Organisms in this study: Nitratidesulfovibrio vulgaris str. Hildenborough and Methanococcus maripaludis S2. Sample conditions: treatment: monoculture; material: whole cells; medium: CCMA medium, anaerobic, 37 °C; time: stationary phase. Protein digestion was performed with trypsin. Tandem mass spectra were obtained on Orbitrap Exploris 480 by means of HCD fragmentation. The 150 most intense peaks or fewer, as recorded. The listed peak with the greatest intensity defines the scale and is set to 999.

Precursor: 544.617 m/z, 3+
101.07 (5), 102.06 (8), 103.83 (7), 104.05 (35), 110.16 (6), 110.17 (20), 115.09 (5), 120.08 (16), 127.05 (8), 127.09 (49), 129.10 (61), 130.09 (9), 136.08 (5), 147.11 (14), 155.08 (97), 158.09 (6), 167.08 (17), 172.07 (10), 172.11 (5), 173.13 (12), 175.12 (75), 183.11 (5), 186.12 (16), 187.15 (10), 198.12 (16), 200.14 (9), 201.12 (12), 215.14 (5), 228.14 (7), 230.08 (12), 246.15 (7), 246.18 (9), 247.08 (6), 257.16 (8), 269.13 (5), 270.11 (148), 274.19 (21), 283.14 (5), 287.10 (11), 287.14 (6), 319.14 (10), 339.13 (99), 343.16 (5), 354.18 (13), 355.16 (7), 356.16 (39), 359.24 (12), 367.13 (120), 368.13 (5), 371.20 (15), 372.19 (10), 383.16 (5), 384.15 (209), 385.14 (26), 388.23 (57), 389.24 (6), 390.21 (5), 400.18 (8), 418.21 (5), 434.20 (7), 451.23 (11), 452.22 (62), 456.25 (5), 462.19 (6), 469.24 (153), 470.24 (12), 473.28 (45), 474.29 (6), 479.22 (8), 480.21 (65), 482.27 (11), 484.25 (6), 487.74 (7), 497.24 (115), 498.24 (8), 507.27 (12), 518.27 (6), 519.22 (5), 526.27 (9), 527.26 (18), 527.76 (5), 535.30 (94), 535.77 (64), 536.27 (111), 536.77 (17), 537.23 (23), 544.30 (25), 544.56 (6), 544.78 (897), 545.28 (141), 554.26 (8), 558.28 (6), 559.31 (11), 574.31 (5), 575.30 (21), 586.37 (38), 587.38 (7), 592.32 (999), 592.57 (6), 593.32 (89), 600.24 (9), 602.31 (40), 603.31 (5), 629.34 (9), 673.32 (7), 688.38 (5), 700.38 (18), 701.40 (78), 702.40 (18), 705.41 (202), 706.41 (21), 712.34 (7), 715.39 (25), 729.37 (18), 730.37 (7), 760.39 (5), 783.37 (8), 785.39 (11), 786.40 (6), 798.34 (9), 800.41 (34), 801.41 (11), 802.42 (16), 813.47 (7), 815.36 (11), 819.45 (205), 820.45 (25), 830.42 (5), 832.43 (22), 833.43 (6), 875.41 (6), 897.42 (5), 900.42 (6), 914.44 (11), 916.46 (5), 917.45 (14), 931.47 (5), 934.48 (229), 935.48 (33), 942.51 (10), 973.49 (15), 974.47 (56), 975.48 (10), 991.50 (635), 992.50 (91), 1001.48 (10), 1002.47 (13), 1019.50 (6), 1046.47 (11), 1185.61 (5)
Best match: GNFKPAGGAMDLNLAR (prob. 90%)
Molecular formula: C70H114N22O21S
Theoretical neutral mass: 1630.8250 Da
Intensity explained: 11%
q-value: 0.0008
Species: Methanococcus maripaludis
Residues the ladder does not order: G1-N2, P5-G8
Assignments:
mz,ion
175.12,y1
246.15,y2
359.24,y3
473.28,y4
586.37,y5
701.40,y6
832.43,y7
1185.61,y12
172.07,b2
319.14,b3
729.37,b8
800.41,b9
1046.47,b11
158.09,y1-NH3
535.77,y11-H2O++
536.27,y11-NH3++
527.26,b5-NH3
712.34,b8-NH3
783.37,b9-NH3
104.05,M immonium
120.08,F immonium
474.29,y4 13C
536.77,y11-NH3++ 13C
587.38,y5 13C
702.40,y6 13C
730.37,b8 13C
801.41,b9 13C
833.43,y7 13C